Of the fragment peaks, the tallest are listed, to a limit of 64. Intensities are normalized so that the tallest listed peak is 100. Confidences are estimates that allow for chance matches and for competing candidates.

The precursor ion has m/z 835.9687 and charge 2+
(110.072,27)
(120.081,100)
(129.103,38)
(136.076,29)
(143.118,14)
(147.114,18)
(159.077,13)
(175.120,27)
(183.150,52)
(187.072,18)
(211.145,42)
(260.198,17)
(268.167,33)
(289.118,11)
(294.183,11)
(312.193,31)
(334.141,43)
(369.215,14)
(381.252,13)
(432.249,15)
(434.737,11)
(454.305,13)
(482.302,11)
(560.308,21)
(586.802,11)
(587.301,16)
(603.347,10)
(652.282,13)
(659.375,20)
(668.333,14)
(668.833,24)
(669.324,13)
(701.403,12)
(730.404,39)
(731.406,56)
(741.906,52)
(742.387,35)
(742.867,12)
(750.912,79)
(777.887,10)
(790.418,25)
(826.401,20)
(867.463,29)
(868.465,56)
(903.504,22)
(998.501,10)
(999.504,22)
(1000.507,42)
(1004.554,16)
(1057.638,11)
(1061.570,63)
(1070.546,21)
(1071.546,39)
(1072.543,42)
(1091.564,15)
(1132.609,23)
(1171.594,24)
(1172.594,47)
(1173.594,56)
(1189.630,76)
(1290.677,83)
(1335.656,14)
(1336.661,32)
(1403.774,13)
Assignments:
| m/z | ion |
|---|---|
| 147.114 | y1 |
| 260.198 | y2 |
| 432.249 | y4 |
| 560.308 | y5 |
| 659.375 | y6 |
| 790.418 | y7 |
| 903.504 | y8 |
| 1004.554 | y9 |
| 1061.570 | y10 |
| 1132.609 | y11 |
| 1189.630 | y12 |
| 1290.677 | y13 |
| 1403.774 | y14 |
| 750.912 | y15^2+ |
| 268.167 | b3 |
| 381.252 | b4 |
| 482.302 | b5 |
| 129.103 | y1-H2O |
| 1172.594 | y12-NH3 |
| 586.802 | y12-NH3^2+ |
| 741.906 | y15-H2O^2+ |
| 143.118 | a2 |
| 454.305 | a5 |
| 294.183 | int PLT-H2O |
| 312.193 | int PLT |
| 369.215 | int PLTG |
| 587.301 | y12-NH3^2+ 13C |
| 1173.594 | y12-NH3 13C |
Top candidate: GLPLTGAGTLMVQGDLK, probability 99%
Theoretical neutral mass: 1669.9073 Da; Error: +9.3 ppm; Cleavages seen: 14 of 16; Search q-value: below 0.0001; Precursor neutral mass: 1669.923 Da

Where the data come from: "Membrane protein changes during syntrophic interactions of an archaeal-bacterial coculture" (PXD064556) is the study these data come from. The study covers Nitratidesulfovibrio vulgaris str. Hildenborough and Methanococcus maripaludis S2. Conditions of this sample: material: whole cells; medium: CCMA medium, anaerobic, 37 °C; time: stationary phase. Digestion of the proteins employed trypsin. Instrument and fragmentation method: Orbitrap Exploris 480, HCD.